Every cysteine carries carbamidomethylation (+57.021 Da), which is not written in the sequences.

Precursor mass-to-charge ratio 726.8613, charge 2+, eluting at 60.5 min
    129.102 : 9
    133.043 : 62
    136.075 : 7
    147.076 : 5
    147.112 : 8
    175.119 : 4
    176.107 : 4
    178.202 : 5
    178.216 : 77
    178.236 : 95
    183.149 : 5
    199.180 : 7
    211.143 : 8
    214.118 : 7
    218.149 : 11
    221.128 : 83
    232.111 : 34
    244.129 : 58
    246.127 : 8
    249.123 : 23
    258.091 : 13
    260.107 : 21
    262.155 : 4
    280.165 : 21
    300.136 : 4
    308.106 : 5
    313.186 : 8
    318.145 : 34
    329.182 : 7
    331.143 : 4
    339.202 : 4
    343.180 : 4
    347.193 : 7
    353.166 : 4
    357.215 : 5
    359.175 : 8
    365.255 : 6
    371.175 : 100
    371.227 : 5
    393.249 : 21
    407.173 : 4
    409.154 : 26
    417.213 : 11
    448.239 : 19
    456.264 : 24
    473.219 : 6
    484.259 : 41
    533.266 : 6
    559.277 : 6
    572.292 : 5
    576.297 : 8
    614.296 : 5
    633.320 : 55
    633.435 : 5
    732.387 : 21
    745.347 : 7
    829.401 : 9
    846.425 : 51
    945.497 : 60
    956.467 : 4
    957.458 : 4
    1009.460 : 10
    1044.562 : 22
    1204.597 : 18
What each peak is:
y1-H2O	129.102
C(cam) immonium	133.043
y1	147.112
y2	218.149
a2	221.128
b2	249.123
internal VVN	313.186
y3-H2O	329.182
y3	347.193
internal CVV	359.175
internal FCV	407.173
b3	409.154
y4	448.239
internal CVVN	473.219
y5	576.297
y6	633.320
y7	732.387
y8-NH3	829.401
y8	846.425
y9	945.497
y10	1044.562
y11	1204.597
Peptide: TFCVVNVGQTEAK (prob. 99%)
Bonds covered: 11 of 12

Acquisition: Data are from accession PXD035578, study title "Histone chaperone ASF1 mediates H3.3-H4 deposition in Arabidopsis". This one is from Arabidopsis thaliana. The sample: strain: Col-0; method: IP-MS, 140 min gradient, Orbitrap. The digesting enzyme was trypsin. Fragmentation type: HCD.